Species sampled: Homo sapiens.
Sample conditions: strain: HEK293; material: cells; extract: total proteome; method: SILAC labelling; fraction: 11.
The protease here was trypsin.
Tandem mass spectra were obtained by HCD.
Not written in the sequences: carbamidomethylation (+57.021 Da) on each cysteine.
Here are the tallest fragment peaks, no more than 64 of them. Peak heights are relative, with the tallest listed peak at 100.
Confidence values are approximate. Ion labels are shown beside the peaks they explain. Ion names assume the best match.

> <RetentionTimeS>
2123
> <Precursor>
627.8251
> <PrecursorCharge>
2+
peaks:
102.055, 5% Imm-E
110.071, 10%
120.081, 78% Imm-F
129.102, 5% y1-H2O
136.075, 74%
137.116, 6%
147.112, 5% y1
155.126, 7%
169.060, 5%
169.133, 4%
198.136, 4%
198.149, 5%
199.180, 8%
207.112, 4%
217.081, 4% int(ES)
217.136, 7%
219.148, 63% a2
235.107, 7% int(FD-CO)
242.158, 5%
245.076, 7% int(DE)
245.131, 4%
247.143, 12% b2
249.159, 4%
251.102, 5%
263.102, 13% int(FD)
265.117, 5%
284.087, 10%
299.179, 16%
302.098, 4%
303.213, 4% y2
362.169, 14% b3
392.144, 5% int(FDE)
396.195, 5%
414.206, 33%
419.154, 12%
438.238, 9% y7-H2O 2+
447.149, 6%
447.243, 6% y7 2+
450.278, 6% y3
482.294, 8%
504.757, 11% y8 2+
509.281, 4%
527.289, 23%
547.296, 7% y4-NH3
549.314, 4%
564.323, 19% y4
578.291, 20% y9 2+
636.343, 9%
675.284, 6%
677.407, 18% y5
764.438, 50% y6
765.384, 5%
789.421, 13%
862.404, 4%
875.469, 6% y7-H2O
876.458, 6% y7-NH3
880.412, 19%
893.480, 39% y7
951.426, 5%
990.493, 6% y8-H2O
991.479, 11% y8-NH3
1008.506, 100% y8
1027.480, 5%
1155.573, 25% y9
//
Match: VFDESLNFRK
Posterior probability: 0.99
Monoisotopic mass: 1253.6404 Da | Error: -3.8 ppm | Matched intensity: 62% | Bonds covered: 9 of 9 | Taxon: Homo sapiens | Measured neutral mass: 1253.636 Da | Residues whose order the peaks leave open: none